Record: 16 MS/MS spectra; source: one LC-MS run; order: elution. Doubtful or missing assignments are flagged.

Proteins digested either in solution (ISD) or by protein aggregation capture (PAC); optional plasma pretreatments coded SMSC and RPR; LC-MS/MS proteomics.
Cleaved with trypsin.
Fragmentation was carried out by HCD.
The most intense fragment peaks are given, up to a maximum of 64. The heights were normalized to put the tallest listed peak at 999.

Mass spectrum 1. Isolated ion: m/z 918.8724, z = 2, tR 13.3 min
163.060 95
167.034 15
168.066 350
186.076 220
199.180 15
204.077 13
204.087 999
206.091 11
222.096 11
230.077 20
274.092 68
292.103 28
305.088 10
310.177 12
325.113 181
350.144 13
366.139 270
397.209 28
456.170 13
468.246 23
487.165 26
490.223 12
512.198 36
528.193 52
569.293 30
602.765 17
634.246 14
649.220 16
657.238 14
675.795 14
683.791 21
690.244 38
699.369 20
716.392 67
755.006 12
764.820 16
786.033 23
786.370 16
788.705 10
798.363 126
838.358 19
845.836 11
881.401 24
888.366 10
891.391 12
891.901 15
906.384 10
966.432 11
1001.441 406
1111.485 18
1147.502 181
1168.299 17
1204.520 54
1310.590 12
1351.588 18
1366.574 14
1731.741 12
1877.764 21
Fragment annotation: ox HexNAc-2H2O at 168.066, ox HexNAc-H2O at 186.076, ox HexNAc at 204.087, b2+ at 230.077, y2+ at 310.177, ox HexHexNAc at 366.139, y3+ at 397.209, y4+ at 468.246, ox HexHexNAcFuc at 512.198, ox Hex2HexNAc at 528.193, y5+ at 569.293, Y2++ at 602.765, b6-H2O+ at 634.246, Y2+Fuc++ at 675.795, Y3++ at 683.791, Y4++ at 764.820, Y0+ at 798.363, Y5++ at 845.836, Y1+ at 1001.441, Y1+Fuc+ at 1147.502, Y2+ at 1204.520, Y3+ at 1366.574
Best candidate: NDTASYK carrying about 1038 Da of N-glycan of unsettled composition (fairly high)
Observed mass: 1835.730 Da

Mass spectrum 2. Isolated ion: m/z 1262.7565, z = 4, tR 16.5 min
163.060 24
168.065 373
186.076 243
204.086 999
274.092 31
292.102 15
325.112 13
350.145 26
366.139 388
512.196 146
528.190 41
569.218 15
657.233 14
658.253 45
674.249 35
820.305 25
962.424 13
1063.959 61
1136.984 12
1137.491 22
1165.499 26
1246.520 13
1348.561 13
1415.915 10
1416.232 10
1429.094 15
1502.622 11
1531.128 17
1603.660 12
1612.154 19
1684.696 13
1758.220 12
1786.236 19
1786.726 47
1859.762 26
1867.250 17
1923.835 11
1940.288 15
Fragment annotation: none
Best candidate: no reliable match
Observed mass: 5046.997 Da

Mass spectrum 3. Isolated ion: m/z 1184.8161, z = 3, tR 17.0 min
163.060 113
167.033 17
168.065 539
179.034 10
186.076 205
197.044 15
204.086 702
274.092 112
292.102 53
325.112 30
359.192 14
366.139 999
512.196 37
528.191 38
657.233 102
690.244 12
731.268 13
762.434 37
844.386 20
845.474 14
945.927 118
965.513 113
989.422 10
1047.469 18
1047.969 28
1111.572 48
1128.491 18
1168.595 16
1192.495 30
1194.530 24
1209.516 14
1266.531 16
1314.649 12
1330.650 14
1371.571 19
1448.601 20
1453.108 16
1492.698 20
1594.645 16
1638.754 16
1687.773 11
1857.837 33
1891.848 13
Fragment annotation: none
Best candidate: no reliable match
Observed mass: 3551.426 Da

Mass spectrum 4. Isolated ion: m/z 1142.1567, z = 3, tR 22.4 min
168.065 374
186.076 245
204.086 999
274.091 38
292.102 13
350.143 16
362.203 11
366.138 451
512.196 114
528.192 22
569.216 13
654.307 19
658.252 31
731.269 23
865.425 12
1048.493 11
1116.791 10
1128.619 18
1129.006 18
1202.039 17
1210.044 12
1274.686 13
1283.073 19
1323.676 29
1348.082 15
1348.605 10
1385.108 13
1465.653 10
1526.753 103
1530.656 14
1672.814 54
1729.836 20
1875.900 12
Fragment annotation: ox HexNAc-2H2O at 168.065, ox HexNAc-H2O at 186.076, ox HexNAc at 204.086, ox NeuAc-H2O at 274.091, ox NeuAc at 292.102, y3+ at 362.203, ox HexHexNAc at 366.138, ox HexHexNAcFuc at 512.196, ox Hex2HexNAc at 528.192, y5+ at 654.307, Y2++ at 865.425, Y0+ at 1323.676, Y1+ at 1526.753, Y1+Fuc+ at 1672.814, Y2+ at 1729.836, Y2+Fuc+ at 1875.900
Best candidate: IVN(+2100.76)ETLYENTK (fairly high)
Mods: an N-glycan of composition HexNAc5Hex4Fuc1NeuAc1 on N3
Formula: C139H226N20O78
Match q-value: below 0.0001
Observed mass: 3423.448 Da

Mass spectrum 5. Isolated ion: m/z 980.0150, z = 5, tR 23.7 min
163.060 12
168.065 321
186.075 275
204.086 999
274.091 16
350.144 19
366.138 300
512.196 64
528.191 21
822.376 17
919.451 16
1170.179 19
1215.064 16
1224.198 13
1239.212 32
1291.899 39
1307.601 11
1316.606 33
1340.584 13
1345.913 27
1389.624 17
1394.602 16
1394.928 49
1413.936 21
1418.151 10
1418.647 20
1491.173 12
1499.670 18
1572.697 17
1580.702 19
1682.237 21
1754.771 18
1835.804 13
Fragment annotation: none
Best candidate: unassigned
Observed mass: 4895.039 Da

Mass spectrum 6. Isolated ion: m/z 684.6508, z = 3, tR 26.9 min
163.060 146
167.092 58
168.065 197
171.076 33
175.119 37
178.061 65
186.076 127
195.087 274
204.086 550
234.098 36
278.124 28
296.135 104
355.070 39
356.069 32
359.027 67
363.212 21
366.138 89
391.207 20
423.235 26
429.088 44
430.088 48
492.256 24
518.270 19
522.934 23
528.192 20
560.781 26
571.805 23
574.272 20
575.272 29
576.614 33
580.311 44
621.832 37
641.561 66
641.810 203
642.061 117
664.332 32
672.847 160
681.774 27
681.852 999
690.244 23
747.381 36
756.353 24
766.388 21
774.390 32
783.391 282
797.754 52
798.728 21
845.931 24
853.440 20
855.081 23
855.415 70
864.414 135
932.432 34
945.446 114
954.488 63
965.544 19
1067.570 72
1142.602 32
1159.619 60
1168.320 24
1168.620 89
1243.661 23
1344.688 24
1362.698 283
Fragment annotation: a2+ at 167.092, ox HexNAc-2H2O at 168.065, y1+ at 175.119, ox HexNAc-H2O at 186.076, b2+ at 195.087, ox HexNAc at 204.086, b3-H2O+ at 278.124, b3+ at 296.135, ox HexHexNAc at 366.138, b4-H2O+ at 391.207, y3+ at 423.235, b5-H2O+ at 492.256, ox Hex2HexNAc at 528.192, Y3+++ at 576.614, Y0++ at 580.311, Y1++ at 681.852, Y2++ at 783.391, Y3++ at 864.414, Y4++ at 945.446, y8+ at 965.544, Y0+ at 1159.619, Y1+ at 1362.698
Best candidate: GHTLTLN(+892.32)FTR (fairly high)
Mods: an N-glycan of composition HexNAc2Hex3 on N7
Formula: C85H138N18O40
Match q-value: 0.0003
Observed mass: 2050.931 Da

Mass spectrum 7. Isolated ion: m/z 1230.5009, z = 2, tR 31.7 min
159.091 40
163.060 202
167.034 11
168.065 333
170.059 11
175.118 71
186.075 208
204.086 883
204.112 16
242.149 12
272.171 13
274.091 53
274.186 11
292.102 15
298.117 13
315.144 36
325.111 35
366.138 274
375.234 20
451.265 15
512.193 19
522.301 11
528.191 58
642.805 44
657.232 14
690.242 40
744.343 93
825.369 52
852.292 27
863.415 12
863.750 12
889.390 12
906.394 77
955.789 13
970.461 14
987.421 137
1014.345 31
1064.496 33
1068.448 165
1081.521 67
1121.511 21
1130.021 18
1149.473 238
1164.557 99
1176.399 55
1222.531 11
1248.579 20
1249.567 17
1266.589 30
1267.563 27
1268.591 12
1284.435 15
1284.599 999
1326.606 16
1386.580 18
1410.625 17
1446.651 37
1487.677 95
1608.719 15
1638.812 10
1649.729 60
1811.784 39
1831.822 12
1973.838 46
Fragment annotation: W immonium at 159.091, ox HexNAc-2H2O at 168.065, y1+ at 175.118, ox HexNAc-H2O at 186.075, ox HexNAc at 204.086, y2+ at 274.186, b2-NH3+ at 298.117, b2+ at 315.144, ox HexHexNAc at 366.138, y3+ at 375.234, y4+ at 522.301, ox Hex2HexNAc at 528.191, Y1++ at 642.805, Y2++ at 744.343, Y3++ at 825.369, Y4++ at 906.394, Y5++ at 987.421, Y0+ at 1081.521, Y1+ at 1284.599, Y2+ at 1487.677, Y3+ at 1649.729, Y4+ at 1811.784, Y5+ at 1973.838
Best candidate: WQMNFTVR carrying about 1378 Da of N-glycan of unsettled composition (fairly high)
Observed mass: 2458.987 Da

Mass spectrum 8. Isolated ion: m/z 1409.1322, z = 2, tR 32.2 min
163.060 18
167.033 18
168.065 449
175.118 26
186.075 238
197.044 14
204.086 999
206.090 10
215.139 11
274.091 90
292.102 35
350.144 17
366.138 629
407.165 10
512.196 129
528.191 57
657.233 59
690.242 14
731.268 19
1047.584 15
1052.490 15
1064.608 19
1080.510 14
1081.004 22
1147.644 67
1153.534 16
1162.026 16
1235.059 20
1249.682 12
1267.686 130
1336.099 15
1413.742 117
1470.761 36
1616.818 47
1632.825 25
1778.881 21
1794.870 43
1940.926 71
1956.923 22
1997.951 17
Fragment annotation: ox HexNAc-2H2O at 168.065, y1+ at 175.118, ox HexNAc-H2O at 186.075, ox HexNAc at 204.086, b2+ at 215.139, ox HexHexNAc at 366.138, ox HexHexNAcFuc at 512.196, ox Hex2HexNAc at 528.191, Y0+ at 1064.608, Y1+ at 1267.686, Y1+Fuc+ at 1413.742, Y2+ at 1470.761, Y2+Fuc+ at 1616.818, Y3+ at 1632.825, Y4+ at 1794.870, Y5+ at 1956.923
Best candidate: TLTLFNVTR, glycosylated (about 1753 Da of glycan, composition uncertain) (fairly high)
Observed mass: 2816.250 Da

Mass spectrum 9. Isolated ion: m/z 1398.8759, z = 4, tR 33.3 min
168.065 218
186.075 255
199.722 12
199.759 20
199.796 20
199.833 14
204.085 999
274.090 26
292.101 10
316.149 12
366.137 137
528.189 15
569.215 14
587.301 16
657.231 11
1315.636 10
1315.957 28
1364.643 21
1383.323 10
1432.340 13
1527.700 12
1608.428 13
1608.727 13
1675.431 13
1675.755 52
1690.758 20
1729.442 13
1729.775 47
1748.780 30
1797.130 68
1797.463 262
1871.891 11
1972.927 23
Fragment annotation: none
Best candidate: no confident match
Observed mass: 5591.474 Da

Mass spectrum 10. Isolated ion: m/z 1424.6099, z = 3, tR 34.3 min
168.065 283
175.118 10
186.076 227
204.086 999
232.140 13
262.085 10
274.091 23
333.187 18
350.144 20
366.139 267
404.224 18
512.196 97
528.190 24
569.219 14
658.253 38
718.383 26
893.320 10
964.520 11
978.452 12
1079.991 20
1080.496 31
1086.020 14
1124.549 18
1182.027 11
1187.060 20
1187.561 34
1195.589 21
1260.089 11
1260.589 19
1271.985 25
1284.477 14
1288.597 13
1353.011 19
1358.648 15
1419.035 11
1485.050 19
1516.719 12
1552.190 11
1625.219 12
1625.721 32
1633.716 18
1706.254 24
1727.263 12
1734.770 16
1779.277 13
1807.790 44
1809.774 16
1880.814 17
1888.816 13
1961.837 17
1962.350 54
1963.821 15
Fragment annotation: ox HexNAc-2H2O at 168.065, y1+ at 175.118, ox HexNAc-H2O at 186.076, ox HexNAc at 204.086, y2+ at 232.140, y3+ at 333.187, ox HexHexNAc at 366.139, y4+ at 404.224, ox HexHexNAcFuc at 512.196, ox Hex2HexNAc at 528.190, y7+ at 718.383, y9+ at 964.520, y18++ at 978.452, y10+ at 1124.549, Y1++ at 1187.060, Y1++ iso1 at 1187.561, y11+ at 1195.589, Y1+Fuc++ at 1260.089, Y1+Fuc++ iso1 at 1260.589, Y2++ at 1288.597, y12+ at 1358.648, y14+ at 1516.719
Best candidate: ITPNNNGTYAC(+57.02)FVSNLATGR plus an N-glycan near 2102 Da; its composition is open (fairly high)
Observed mass: 4270.808 Da

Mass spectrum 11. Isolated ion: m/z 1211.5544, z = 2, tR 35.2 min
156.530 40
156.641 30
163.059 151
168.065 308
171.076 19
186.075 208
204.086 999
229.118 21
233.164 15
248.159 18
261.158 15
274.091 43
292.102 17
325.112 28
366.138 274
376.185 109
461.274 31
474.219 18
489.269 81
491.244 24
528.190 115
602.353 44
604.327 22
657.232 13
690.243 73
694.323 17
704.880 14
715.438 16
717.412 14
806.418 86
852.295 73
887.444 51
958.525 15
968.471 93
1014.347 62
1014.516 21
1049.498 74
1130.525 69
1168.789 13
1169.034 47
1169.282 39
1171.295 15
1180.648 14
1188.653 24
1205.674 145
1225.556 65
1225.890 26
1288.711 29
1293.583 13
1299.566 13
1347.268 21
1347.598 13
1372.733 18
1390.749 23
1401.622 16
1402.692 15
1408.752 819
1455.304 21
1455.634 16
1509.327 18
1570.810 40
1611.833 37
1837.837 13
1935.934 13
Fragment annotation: ox HexNAc-2H2O at 168.065, ox HexNAc-H2O at 186.075, ox HexNAc at 204.086, b2+ at 229.118, FI-CO internal at 233.164, y2+ at 248.159, FI internal at 261.158, ox HexHexNAc at 366.138, b3+ at 376.185, a4+ at 461.274, y4-NH3+ at 474.219, b4+ at 489.269, y4+ at 491.244, ox Hex2HexNAc at 528.190, b5+ at 602.353, y5+ at 604.327, Y1++ at 704.880, b6+ at 715.438, y6+ at 717.412, Y2++ at 806.418, Y3++ at 887.444, b8+ at 958.525, Y4++ at 968.471, Y5++ at 1049.498, Y0+ at 1205.674, Y1+ at 1408.752, Y2+ at 1611.833, Y4+ at 1935.934
Best candidate: LDFIILNETK carrying about 1216 Da of N-glycan of unsettled composition (fairly high)
Observed mass: 2421.094 Da

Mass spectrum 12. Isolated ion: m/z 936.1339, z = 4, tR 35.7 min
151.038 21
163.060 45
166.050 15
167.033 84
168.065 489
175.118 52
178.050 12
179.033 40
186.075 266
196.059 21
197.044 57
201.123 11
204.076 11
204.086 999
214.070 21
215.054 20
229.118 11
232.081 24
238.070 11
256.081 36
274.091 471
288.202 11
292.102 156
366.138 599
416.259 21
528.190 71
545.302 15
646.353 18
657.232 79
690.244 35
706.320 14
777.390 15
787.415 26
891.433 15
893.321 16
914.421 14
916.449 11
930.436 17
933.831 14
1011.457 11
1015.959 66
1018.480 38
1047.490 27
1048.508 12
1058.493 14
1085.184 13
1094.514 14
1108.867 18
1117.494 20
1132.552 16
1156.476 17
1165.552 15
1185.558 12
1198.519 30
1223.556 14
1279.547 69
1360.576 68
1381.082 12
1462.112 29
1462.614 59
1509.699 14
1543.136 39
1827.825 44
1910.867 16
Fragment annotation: ox HexNAc-2H2O at 168.065, y1+ at 175.118, ox HexNAc-H2O at 186.075, ox HexNAc at 204.086, ox NeuAc-H2O at 274.091, y2+ at 288.202, ox NeuAc at 292.102, ox HexHexNAc at 366.138, y3+ at 416.259, ox Hex2HexNAc at 528.190, y4+ at 545.302, y5+ at 646.353, ox HexHexNAcNeuAc at 657.232, y6+ at 777.390, y7+ at 891.433, Y0++ at 914.421, Y1++ at 1015.959, Y2++ at 1117.494, Y3++ at 1198.519, Y4++ at 1279.547, Y5++ at 1360.576, Y0+ at 1827.825
Best candidate: GTFTDC(+57.02)ALAN(+1913.68)MTEQIR (fairly high)
Mods: carbamidomethylation on C6 and an N-glycan of composition HexNAc4Hex5NeuAc1 on N10
Formula: C148H241N27O80S2
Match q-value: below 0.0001
Observed mass: 3740.506 Da

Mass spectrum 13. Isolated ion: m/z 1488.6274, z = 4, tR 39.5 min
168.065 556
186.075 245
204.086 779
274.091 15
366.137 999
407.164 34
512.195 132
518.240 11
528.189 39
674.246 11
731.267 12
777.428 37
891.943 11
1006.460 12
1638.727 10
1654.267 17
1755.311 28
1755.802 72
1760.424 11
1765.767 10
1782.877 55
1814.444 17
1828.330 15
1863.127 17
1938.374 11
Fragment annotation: none
Best candidate: none found
Observed mass: 5950.480 Da

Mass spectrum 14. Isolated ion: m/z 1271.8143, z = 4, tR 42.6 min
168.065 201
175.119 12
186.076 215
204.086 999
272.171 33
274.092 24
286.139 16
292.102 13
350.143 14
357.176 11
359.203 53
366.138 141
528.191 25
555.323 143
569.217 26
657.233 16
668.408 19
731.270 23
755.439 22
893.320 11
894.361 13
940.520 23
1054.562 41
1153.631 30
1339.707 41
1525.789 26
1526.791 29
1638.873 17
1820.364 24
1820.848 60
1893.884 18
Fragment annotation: none
Best candidate: no peptide assigned
Observed mass: 5083.228 Da

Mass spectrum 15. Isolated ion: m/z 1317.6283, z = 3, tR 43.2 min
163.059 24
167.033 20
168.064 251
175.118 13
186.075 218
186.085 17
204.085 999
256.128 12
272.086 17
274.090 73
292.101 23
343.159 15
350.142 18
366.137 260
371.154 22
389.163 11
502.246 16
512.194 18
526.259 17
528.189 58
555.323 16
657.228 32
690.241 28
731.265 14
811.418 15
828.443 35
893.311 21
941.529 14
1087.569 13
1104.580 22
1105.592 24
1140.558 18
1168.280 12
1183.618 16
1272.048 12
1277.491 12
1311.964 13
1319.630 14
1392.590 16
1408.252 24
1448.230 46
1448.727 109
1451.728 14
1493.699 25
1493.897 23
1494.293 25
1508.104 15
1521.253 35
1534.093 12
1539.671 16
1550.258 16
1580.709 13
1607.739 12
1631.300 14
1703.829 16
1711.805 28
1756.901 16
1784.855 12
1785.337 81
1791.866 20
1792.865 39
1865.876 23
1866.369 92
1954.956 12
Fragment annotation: ox HexNAc-2H2O at 168.064, y1+ at 175.118, ox HexNAc-H2O at 186.075, ox HexNAc at 204.085, b3-H2O+ at 272.086, ox HexHexNAc at 366.137, b4-H2O+ at 371.154, b4+ at 389.163, b5+ at 502.246, y4+ at 526.259, ox Hex2HexNAc at 528.189, b8-NH3+ at 811.418, b8+ at 828.443, b9+ at 941.529, b10-NH3+ at 1087.569, b10+ at 1104.580, b10+ iso1 at 1105.592, Y1++ at 1448.230, Y1++ iso1 at 1448.727, Y4++ at 1711.805, Y5++ at 1792.865
Best candidate: SDSVILNVLYGPDAPTISPLNTSYR plus an N-glycan near 1257 Da; its composition is open, taking the precursor as the M+1 isotope peak (fairly high)
Observed mass: 3949.863 Da

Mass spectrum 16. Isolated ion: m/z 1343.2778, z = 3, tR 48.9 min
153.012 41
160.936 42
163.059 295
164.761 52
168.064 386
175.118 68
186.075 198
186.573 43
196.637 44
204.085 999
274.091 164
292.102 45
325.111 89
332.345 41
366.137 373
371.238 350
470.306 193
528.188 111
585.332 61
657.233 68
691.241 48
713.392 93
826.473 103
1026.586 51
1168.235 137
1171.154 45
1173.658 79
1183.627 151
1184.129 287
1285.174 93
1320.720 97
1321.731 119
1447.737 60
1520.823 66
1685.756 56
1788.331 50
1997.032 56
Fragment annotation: ox HexNAc-2H2O at 168.064, y1+ at 175.118, ox HexNAc-H2O at 186.075, ox HexNAc at 204.085, ox HexHexNAc at 366.137, y3+ at 371.238, y4+ at 470.306, ox Hex2HexNAc at 528.188, y5+ at 585.332, y6+ at 713.392, y7+ at 826.473, y9+ at 1026.586, y10+ at 1173.658, Y1++ at 1183.627, Y1++ iso1 at 1184.129, Y2++ at 1285.174, y11+ at 1320.720, y11+ iso1 at 1321.731, y13+ at 1520.823
Best candidate: VSNQTLSLFFTVLQDVPVR carrying about 1865 Da of N-glycan of unsettled composition (fairly high)
Observed mass: 4026.812 Da